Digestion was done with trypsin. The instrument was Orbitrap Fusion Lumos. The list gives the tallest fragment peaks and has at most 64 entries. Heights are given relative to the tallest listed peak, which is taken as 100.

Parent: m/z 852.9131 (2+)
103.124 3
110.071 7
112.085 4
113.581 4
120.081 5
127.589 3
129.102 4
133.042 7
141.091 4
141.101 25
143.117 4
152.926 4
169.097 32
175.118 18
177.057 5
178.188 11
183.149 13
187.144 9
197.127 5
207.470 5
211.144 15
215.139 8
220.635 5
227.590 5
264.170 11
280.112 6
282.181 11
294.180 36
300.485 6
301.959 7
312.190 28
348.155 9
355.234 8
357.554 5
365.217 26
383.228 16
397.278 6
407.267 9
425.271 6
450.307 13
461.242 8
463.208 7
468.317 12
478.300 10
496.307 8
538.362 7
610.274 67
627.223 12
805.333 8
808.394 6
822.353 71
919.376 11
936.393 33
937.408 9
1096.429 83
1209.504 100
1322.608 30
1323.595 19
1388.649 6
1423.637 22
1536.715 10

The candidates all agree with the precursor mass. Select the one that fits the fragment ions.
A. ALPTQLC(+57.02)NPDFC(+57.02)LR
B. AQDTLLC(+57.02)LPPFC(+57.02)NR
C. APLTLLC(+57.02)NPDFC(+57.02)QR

APLTLLC(+57.02)NPDFC(+57.02)QR, labeled C.

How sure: confident
Peak labels: [(112.085, "immonium R-NH3"), (120.081, "immonium F"), (133.042, "immonium C(cam)"), (141.101, "a2"), (169.097, "b2"), (175.118, "y1"), (183.149, "internal-PL-CO"), (187.144, "internal-LT-CO"), (197.127, "internal-LT-H2O"), (211.144, "internal-PL"), (215.139, "internal-LT"), (264.170, "b3-H2O"), (282.181, "b3"), (294.180, "internal-PLT-H2O"), (312.190, "internal-PLT"), (355.234, "a4"), (365.217, "b4-H2O"), (383.228, "b4"), (425.271, "internal-PLTL"), (463.208, "y3"), (468.317, "a5"), (478.300, "b5-H2O"), (496.307, "b5"), (538.362, "internal-PLTLL"), (610.274, "y4"), (805.333, "y6-NH3"), (808.394, "y13-H2O++"), (822.353, "y6"), (919.376, "y7-NH3"), (936.393, "y7"), (1096.429, "y8"), (1209.504, "y9"), (1322.608, "y10"), (1423.637, "y11"), (1536.715, "y12")]